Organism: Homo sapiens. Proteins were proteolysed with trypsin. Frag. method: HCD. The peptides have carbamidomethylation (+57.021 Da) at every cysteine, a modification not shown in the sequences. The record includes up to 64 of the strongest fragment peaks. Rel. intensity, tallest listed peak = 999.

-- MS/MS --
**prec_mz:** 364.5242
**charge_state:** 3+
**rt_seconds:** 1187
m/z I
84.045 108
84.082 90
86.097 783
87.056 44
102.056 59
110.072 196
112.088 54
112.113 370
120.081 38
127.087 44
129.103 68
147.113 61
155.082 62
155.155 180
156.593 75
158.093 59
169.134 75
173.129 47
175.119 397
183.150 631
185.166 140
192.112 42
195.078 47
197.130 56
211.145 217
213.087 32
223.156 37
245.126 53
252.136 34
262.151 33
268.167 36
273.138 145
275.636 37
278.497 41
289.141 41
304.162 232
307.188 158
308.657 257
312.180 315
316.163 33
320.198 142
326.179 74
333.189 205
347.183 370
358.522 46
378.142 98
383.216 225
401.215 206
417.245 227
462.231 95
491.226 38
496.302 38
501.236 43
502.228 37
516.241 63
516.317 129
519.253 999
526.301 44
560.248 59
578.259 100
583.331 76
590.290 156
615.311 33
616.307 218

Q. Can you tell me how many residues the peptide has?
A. 9 amino acid residues.

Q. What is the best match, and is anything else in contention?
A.
1. EEHISLAHR [secure, 99%]

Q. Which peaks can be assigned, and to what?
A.
175.12 y1
312.18 y2
156.59 y2 2+
383.22 y3
192.11 y3 2+
496.30 y4
583.33 y5
417.25 y7 2+
278.50 y7 3+
158.09 y1-NH3
378.14 b3-H2O
491.23 b4-H2O
578.26 b5-H2O
102.06 a1
358.52 p-H2O 3+
84.05 imm E-H2O
86.10 imm L/I
110.07 imm H
112.09 imm R-NH3